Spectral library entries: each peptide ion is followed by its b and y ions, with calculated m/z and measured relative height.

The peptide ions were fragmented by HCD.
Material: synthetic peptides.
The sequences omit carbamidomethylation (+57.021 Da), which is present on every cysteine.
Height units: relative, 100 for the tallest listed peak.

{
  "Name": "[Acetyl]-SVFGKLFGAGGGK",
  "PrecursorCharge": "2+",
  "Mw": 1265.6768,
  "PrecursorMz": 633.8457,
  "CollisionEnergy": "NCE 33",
  "mass": [1038.5731, 891.5047, 834.4832, 821.4556, 706.3882, 674.3872, 593.3042, 569.3244, 561.3031, 519.7902, 446.2358, 433.2082, 417.7452, 389.2143, 376.1867, 318.1772, 261.1557, 229.1183, 204.1343, 147.1128],
  "ab": [47, 100, 24, 3, 75, 16, 69, 19, 3, 68, 54, 8, 10, 13, 21, 26, 12, 27, 12, 10],
  "label": ["y11", "y10", "y9", "b7", "y8", "b6", "y7", "y12^2", "b5", "y11^2", "y6", "b4", "y9^2", "y5", "b3", "y4", "y3", "b2", "y2", "y1"]
}

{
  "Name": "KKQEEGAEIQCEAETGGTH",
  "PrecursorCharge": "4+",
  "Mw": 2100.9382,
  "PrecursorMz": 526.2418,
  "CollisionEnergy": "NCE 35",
  "mass": [1141.5848, 1013.5262, 961.3680, 900.4421, 801.3373, 771.3995, 751.3512, 715.8326, 672.2947, 651.3113, 643.3409, 601.2576, 571.2960, 514.2984, 507.2667, 472.2150, 450.7247, 386.2034, 385.2558, 381.1998, 371.1674, 314.1459, 257.1972, 257.1244, 236.6112, 156.0768, 129.1022, 129.0901, 129.0659],
  "ab": [7, 16, 9, 41, 8, 11, 6, 19, 51, 26, 10, 41, 45, 3, 54, 68, 66, 7, 4, 5, 51, 14, 3, 17, 7, 100, 25, 2, 16],
  "label": ["b10", "b9", "y9", "b8", "y8", "b7", "b13^2", "b12^2", "y7", "b11^2", "b5", "y6", "b10^2", "b4", "b9^2", "y5", "b8^2", "b7^2", "b3", "b10^3", "y4", "y3", "b2", "y2", "y5^2", "y1", "b2^2", "b3^3", "y2^2"]
}

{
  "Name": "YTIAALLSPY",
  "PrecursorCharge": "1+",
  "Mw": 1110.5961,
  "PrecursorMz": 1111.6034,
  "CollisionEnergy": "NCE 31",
  "mass": [833.4767, 746.4447, 633.3607, 520.2766, 449.2395, 378.2024, 366.1660, 279.1339, 265.1183, 182.0812],
  "ab": [9, 9, 62, 87, 51, 25, 32, 100, 18, 5],
  "label": ["b8", "b7", "b6", "b5", "b4", "b3", "y3", "y2", "b2", "y1"]
}

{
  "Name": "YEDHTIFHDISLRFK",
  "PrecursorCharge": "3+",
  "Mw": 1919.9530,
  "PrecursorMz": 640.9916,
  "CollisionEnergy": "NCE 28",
  "mass": [1162.6367, 906.3992, 878.5094, 814.9308, 763.4825, 759.3308, 757.4174, 688.8879, 650.3984, 646.2467, 638.3641, 636.2882, 581.8220, 579.7462, 563.3664, 522.2327, 508.2878, 408.1401, 382.2449, 294.1812, 293.1132, 147.1128],
  "ab": [8, 34, 57, 96, 48, 5, 38, 35, 67, 8, 8, 17, 6, 100, 6, 31, 16, 7, 5, 5, 23, 8],
  "label": ["y9", "b7", "y7", "y13^2", "y6", "b6", "y12^2", "y11^2", "y5", "b5", "y10^2", "b10^2", "y9^2", "b9^2", "y4", "b8^2", "y8^2", "b3", "y6^2", "y2", "b2", "y1"]
}

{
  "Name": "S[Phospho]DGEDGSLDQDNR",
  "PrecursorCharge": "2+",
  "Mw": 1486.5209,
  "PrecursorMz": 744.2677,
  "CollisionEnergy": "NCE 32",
  "mass": [1205.5029, 1148.4814, 1019.4388, 904.4119, 847.3904, 760.3584, 647.2744, 532.2474, 404.1888, 340.0540, 289.1619, 283.0326, 175.1190],
  "ab": [7, 33, 88, 100, 59, 59, 72, 54, 17, 6, 46, 6, 17],
  "label": ["y11", "y10", "y9", "y8", "y7", "y6", "y5", "y4", "y3", "b3", "y2", "b2", "y1"]
}

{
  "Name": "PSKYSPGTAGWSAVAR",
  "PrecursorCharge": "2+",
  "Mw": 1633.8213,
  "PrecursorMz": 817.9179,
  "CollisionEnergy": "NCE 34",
  "mass": [1537.7758, 1450.7438, 1322.6488, 1159.5854, 1072.5535, 975.5007, 918.4792, 818.4043, 817.4315, 769.3915, 746.3944, 725.8755, 689.3729, 580.2964, 563.2824, 536.7803, 503.2936, 476.2504, 313.1870, 185.0921, 175.1190],
  "ab": [2, 4, 40, 55, 100, 11, 4, 66, 9, 3, 9, 7, 3, 4, 15, 6, 4, 19, 22, 12, 10],
  "label": ["y15", "y14", "y13", "y12", "y11", "y10", "y9", "b8", "y8", "y15^2", "y7", "y14^2", "y6", "y12^2", "b5", "y11^2", "y5", "b4", "b3", "b2", "y1"]
}

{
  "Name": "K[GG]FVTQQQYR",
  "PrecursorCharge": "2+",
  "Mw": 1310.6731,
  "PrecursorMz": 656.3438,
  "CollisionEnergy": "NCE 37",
  "mass": [1069.5425, 922.4741, 823.4057, 722.3580, 594.2994, 590.3297, 489.2820, 466.2408, 390.2136, 338.1823, 175.1190],
  "ab": [51, 100, 86, 21, 15, 2, 16, 10, 6, 8, 13],
  "label": ["y8", "y7", "y6", "y5", "y4", "b4", "b3", "y3", "b2", "y2", "y1"]
}

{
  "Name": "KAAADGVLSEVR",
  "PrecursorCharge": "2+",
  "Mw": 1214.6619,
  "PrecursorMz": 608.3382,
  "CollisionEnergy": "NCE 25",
  "mass": [1087.5742, 1041.5575, 1016.5371, 945.5000, 942.4891, 874.4629, 813.4465, 759.4359, 726.4145, 702.4145, 613.3304, 603.3461, 544.2908, 514.2620, 490.2620, 473.2536, 457.2405, 403.2299, 342.2136, 274.1874, 271.1765, 200.1394, 175.1190],
  "ab": [90, 8, 100, 48, 42, 68, 4, 97, 12, 9, 26, 53, 6, 5, 22, 3, 66, 5, 25, 95, 19, 30, 21],
  "label": ["y11", "b11", "y10", "y9", "b10", "y8", "b9", "y7", "b8", "y6", "b7", "y5", "y11^2", "b6", "y4", "y9^2", "b5", "y3", "b4", "y2", "b3", "b2", "y1"]
}

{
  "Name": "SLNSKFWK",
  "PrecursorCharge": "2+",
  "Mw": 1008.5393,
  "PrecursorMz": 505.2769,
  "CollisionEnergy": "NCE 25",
  "mass": [922.5145, 863.4410, 809.4304, 695.3875, 677.3617, 608.3555, 530.2933, 480.2605, 461.7609, 405.2189, 402.1983, 333.1921, 315.1663, 201.1234, 147.1128],
  "ab": [1, 12, 100, 23, 11, 6, 3, 11, 15, 39, 3, 9, 5, 37, 16],
  "label": ["y7", "b7", "y6", "y5", "b6", "y4", "b5", "y3", "y7^2", "y6^2", "b4", "y2", "b3", "b2", "y1"]
}

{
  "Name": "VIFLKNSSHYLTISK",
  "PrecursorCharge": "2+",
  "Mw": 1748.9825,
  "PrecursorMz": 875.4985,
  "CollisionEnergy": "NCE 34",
  "mass": [1390.7689, 1277.6848, 1149.5898, 1035.5470, 769.4223, 724.4240, 639.3461, 595.3218, 561.3607, 513.7902, 448.2766, 360.2282, 347.2289, 234.1448, 213.1598, 147.1128],
  "ab": [8, 23, 23, 9, 8, 8, 13, 9, 9, 10, 18, 52, 11, 51, 100, 39],
  "label": ["y12", "y11", "y10", "y9", "y13^2", "y6", "y11^2", "b10^2", "y5", "b9^2", "y4", "b3", "y3", "y2", "b2", "y1"]
}

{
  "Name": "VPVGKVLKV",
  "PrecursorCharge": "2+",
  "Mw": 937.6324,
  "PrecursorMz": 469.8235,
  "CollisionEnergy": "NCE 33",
  "mass": [839.5713, 742.5186, 693.4658, 643.4501, 586.4286, 580.3817, 481.3133, 458.3337, 420.2893, 411.2840, 371.7629, 359.2653, 296.1969, 246.1812, 197.1284, 118.0863],
  "ab": [16, 25, 3, 36, 2, 2, 10, 4, 100, 6, 4, 6, 2, 10, 26, 3],
  "label": ["y8", "y7", "b7", "y6", "y5", "b6", "b5", "y4", "y8^2", "b8^2", "y7^2", "y3", "b3", "y2", "b2", "y1"]
}